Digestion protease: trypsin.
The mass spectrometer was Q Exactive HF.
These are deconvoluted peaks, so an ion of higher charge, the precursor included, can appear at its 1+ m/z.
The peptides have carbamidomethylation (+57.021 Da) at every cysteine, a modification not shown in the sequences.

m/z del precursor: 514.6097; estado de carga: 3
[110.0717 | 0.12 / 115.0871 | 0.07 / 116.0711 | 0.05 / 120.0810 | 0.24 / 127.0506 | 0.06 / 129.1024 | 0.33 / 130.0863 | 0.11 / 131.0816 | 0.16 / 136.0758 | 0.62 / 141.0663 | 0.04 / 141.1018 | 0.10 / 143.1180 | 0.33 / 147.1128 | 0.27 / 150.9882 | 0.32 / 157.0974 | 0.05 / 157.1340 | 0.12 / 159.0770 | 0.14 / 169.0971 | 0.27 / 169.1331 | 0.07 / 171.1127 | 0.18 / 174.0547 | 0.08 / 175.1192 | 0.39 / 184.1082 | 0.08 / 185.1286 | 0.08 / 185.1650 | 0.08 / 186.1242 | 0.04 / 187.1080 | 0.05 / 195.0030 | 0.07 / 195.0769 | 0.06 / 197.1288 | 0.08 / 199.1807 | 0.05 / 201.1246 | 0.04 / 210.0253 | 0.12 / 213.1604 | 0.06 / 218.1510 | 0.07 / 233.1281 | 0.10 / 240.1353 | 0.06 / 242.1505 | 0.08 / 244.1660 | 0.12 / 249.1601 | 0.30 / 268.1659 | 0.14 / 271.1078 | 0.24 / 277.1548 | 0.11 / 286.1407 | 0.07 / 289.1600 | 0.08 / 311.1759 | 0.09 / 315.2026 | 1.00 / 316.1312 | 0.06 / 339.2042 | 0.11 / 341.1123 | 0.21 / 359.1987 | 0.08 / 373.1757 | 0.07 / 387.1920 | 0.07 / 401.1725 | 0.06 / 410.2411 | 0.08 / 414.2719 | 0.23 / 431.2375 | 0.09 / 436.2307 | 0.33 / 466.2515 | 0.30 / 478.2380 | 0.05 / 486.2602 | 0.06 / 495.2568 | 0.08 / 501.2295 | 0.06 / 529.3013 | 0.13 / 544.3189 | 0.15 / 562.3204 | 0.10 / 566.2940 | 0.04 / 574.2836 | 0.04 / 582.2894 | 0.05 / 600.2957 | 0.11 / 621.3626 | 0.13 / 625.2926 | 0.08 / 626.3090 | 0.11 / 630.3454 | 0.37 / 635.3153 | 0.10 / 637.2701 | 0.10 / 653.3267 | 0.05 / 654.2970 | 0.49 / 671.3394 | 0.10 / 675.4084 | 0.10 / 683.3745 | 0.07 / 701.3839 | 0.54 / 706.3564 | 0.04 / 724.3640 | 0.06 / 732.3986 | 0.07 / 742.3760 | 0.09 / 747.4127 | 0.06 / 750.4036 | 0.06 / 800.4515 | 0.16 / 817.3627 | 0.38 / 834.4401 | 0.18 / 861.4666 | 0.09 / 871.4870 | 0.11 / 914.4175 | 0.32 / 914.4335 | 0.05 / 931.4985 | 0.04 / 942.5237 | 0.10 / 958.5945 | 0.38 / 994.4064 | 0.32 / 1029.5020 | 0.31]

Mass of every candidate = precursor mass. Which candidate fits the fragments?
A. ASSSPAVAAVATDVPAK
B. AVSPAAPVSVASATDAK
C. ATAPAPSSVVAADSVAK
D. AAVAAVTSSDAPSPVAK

Option A.

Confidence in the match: confident
Annotated peaks: {"y1": 147.1128, "y2": 218.1510, "y3": 315.2026, "y4": 414.2719, "y5": 529.3013, "y6": 630.3454, "y7": 701.3839, "y8": 800.4515, "y9": 871.4870, "y10": 942.5237, "b2": 159.0770, "b6": 501.2295, "b7": 600.2957, "b8": 671.3394, "b9": 742.3760, "y1-H2O": 129.1024, "y1-NH3": 130.0863, "y2-NH3": 201.1246, "y7-H2O": 683.3745, "b2-H2O": 141.0663, "b7-H2O": 582.2894, "b8-H2O": 653.3267, "b9-H2O": 724.3640, "a2": 131.0816, "int(AVA)": 242.1505, "int(PAV)": 268.1659, "int(PAVA)": 339.2042, "int(PAVAA)": 410.2411}